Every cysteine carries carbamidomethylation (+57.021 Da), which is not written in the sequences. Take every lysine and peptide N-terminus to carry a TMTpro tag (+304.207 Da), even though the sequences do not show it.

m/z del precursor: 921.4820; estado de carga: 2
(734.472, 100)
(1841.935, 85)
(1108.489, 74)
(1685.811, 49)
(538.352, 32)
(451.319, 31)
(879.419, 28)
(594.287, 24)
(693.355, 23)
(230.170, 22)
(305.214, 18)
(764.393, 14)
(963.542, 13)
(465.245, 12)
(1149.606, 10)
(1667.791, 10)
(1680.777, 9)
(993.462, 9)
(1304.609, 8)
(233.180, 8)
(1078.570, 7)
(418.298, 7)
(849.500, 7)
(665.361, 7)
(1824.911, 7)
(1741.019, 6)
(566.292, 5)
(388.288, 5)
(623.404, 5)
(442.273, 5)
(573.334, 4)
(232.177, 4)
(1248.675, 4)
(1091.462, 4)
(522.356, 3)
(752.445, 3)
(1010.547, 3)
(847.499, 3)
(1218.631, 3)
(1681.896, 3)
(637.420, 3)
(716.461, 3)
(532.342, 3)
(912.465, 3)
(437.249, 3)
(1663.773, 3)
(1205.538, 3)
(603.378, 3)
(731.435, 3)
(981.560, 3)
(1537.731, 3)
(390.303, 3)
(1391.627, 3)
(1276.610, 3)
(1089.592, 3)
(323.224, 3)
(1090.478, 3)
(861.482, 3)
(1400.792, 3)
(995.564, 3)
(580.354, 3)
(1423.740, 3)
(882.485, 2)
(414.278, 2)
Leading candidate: CEVADNDPVSK [0.99]
Modifications: only the fixed ones
Molecular formula: C65[13C]14H130N16[15N]4O27S
Monoisotopic mass: 1840.9486 Da
Mass error: +0.5 ppm
Bonds covered: 10 of 10
Source protein: Sodium/calcium exchanger 1 (LOC103054185, A0A9F5MW07)
Protein positions: 394-404
Cleavage: one end was not made by the enzyme
Matched peaks:
y(4)	734.472
b(7)	1108.489
y(2)	538.352
y(1)	451.319
b(5)	879.419
b(2)	594.287
b(3)	693.355
whole tag	305.214
b(4)	764.393
y(6)	963.542
b(1)	465.245
y(8)	1149.606
b(6)	993.462
b(9)	1304.609
y(7)	1078.570
y(5)	849.500
a(3)	665.361
a(2)	566.292
y(9)	1248.675
b(7)-NH3	1091.462
y(3)	637.420
y(4)-H2O	716.461
a(1)	437.249
b(8)	1205.538
a(9)	1276.610
b(7)-H2O	1090.478

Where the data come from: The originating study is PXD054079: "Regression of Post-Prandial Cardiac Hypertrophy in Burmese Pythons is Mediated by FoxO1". Sample from Python bivittatus. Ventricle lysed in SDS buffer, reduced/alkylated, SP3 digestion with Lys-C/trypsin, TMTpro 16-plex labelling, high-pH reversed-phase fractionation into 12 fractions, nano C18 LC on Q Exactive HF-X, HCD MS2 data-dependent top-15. Recorded for this sample: material: heart ventricle tissue; mixed: pooled feeding timepoints (TMT multiplex). Digestion protease: trypsin. Recorded on Q Exactive HF-X. Where isotope peaks gave a fragment's charge, it was converted to its singly charged m/z.